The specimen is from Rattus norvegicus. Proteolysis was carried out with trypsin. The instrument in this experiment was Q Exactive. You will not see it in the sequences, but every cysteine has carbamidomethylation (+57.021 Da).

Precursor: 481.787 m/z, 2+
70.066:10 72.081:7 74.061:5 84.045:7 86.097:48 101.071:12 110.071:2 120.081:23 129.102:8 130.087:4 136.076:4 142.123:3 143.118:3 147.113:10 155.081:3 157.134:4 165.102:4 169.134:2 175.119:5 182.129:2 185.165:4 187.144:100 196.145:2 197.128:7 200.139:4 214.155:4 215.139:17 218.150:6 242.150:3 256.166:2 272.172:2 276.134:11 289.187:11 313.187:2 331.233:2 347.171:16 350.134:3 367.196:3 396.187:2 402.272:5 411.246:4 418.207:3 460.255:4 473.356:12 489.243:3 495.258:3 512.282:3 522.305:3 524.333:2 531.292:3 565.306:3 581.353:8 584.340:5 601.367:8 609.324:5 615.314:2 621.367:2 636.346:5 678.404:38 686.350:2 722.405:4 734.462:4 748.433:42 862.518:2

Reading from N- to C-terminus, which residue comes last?
Lysine (K).

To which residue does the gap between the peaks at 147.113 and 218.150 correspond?
Subtraction gives 71.037, which matches the residue mass of alanine (A) (71.037).

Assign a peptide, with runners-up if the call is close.
TIFQAIAAK [almost certain, 99%]

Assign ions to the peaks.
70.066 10 none
72.081 7 none
74.061 5 a1
84.045 7 imm Q-NH3
86.097 48 imm L/I
101.071 12 imm Q
110.071 2 none
120.081 23 imm F
129.102 8 y1-H2O
130.087 4 y1-NH3
136.076 4 none
142.123 3 none
143.118 3 none
147.113 10 y1
155.081 3 none
157.134 4 none
165.102 4 none
169.134 2 none
175.119 5 none
182.129 2 none
185.165 4 none
187.144 100 a2
196.145 2 none
197.128 7 b2-H2O
200.139 4 y2-H2O
214.155 4 none
215.139 17 b2
218.150 6 y2
242.150 3 none
256.166 2 internal AIA
272.172 2 none
276.134 11 internal FQ
289.187 11 y3
313.187 2 internal QAI
331.233 2 none
347.171 16 internal FQA
350.134 3 none
367.196 3 none
396.187 2 none
402.272 5 y4
411.246 4 none
418.207 3 none
460.255 4 internal IFQA
473.356 12 none
489.243 3 none
495.258 3 none
512.282 3 none
522.305 3 none
524.333 2 none
531.292 3 none
565.306 3 none
581.353 8 none
584.340 5 y6-NH3
601.367 8 y6
609.324 5 none
615.314 2 none
621.367 2 none
636.346 5 none
678.404 38 none
686.350 2 none
722.405 4 none
734.462 4 none
748.433 42 y7
862.518 2 none